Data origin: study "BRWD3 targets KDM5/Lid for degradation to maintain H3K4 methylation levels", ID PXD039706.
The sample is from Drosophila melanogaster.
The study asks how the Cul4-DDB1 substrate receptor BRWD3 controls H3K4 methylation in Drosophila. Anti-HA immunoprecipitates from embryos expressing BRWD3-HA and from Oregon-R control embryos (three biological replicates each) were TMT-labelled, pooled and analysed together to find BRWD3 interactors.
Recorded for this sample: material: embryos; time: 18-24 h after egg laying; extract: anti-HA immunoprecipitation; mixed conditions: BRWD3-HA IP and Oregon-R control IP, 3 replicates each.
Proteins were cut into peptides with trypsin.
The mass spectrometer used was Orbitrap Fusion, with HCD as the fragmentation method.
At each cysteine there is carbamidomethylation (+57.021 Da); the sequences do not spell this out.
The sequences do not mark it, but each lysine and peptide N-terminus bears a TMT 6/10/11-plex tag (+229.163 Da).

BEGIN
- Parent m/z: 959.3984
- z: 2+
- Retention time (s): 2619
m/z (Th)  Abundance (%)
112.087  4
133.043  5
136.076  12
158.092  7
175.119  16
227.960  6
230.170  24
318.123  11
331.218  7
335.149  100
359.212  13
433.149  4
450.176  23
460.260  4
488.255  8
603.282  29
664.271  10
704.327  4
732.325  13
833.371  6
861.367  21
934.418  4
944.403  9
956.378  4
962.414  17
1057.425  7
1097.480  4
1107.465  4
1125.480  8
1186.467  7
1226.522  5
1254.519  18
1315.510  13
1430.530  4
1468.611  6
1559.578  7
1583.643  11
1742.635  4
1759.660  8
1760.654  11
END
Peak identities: y1+ (175.119) | y2+ (335.149) | y3+ (450.176) | y5+ (664.271) | y7+ (956.378) | y8+ (1057.425) | y9+ (1186.467) | y10+ (1315.510) | y11+ (1430.530) | y12+ (1559.578) | b1+ (359.212) | b2+ (488.255) | b3+ (603.282) | b4+ (732.325) | b5+ (861.367) | b6+ (962.414) | b7+ (1125.480) | b8+ (1254.519) | b10+ (1468.611) | b11+ (1583.643) | y1-NH3+ (158.092) | y2-NH3+ (318.123) | y3-NH3+ (433.149) | b6-H2O+ (944.403) | b7-H2O+ (1107.465) | a1+ (331.218) | a2+ (460.260) | a4+ (704.327) | a5+ (833.371) | a6+ (934.418) | a7+ (1097.480) | a8+ (1226.522) | imm(R-NH3) (112.087) | imm(C(cam)) (133.043) | imm(Y) (136.076) | whole tag (230.170)
Proposed peptides:
1. EEDEETYEVDDCR: 0.99
Modified residues: only the fixed ones
Formula: C74[13C]4H117N18[15N]O35S
Calculated monoisotopic mass: 1916.7785 Da
Mass error: +2.0 ppm
Matched intensity: 94%
Bond coverage: 11 of 12
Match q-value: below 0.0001
Protein match: Jing interacting gene regulatory 1, isoform A (jigr1, Q9VBP5)
Location: 130-142
Species: Drosophila melanogaster
Measured neutral mass: 1916.782 Da